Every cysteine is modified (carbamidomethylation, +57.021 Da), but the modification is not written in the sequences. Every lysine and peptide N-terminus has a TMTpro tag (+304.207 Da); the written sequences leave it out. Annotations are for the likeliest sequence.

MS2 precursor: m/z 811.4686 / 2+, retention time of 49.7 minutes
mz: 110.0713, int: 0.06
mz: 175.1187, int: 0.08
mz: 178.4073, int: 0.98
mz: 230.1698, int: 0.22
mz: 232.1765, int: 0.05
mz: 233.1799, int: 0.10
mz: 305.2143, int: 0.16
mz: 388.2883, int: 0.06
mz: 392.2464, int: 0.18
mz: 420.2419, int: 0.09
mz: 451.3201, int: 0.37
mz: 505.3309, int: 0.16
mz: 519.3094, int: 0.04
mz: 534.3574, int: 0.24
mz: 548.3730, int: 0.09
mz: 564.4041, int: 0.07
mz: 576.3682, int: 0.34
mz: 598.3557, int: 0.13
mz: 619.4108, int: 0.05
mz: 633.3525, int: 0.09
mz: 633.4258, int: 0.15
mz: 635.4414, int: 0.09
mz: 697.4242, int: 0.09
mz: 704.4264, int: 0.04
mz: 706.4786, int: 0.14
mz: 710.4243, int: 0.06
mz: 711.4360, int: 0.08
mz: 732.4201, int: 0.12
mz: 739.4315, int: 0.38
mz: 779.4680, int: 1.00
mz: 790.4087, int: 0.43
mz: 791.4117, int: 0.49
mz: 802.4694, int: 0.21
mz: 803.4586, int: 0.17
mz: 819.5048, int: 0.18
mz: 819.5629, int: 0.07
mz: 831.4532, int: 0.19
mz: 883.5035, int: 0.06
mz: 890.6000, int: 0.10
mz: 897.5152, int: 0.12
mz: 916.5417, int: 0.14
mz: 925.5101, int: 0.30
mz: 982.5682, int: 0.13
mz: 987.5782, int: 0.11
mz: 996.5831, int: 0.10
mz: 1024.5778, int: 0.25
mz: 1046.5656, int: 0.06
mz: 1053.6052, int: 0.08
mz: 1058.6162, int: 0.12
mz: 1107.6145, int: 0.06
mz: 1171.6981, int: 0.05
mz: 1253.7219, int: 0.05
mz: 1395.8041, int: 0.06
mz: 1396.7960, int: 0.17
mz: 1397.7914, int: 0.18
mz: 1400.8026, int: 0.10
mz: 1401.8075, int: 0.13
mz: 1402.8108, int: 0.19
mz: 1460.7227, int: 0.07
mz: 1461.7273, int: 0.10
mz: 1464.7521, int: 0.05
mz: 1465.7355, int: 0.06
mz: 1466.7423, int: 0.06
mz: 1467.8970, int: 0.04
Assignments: {"451.3201": "y1", "598.3557": "y2", "697.4242": "y3", "883.5035": "y4", "1046.5656": "y5", "392.2464": "b1", "505.3309": "b2", "576.3682": "b3", "739.4315": "b4", "925.5101": "b5", "1024.5778": "b6", "534.3574": "y2-CH4SO", "633.4258": "y3-CH4SO", "819.5048": "y4-CH4SO", "982.5682": "y5-CH4SO", "1053.6052": "y6-CH4SO", "1107.6145": "b7-CH4SO", "548.3730": "a3", "711.4360": "a4", "897.5152": "a5", "996.5831": "a6", "779.4680": "parent-CH4SO^2", "802.4694": "parent-H2O^2", "305.2143": "whole tag"}
Ranking:
1. SLAYWVM[+15.9949]K (99%)
Molecular formula: C64[13C]14H122N12[15N]4O18S
Explained intensity: 47%
Bonds covered: 7 of 7
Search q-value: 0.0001
Probable co-eluting peptide: DVNVAIAAIK/2 at m/z 811.51, with b2 519.3094, y2 564.4041, b3 633.3525, y3 635.4414, y4 706.4786, b4 732.4201, b5 803.4586, y5 819.5629, y6 890.6000, b6 916.5417, b7 987.5782, b8 1058.6162, b9 1171.6981

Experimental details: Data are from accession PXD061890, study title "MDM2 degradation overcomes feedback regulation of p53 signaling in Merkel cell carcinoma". Derived from Homo sapiens. Proteolysis was carried out with trypsin. For these measurements the instrument was Orbitrap Fusion Lumos and fragmentation was done by HCD.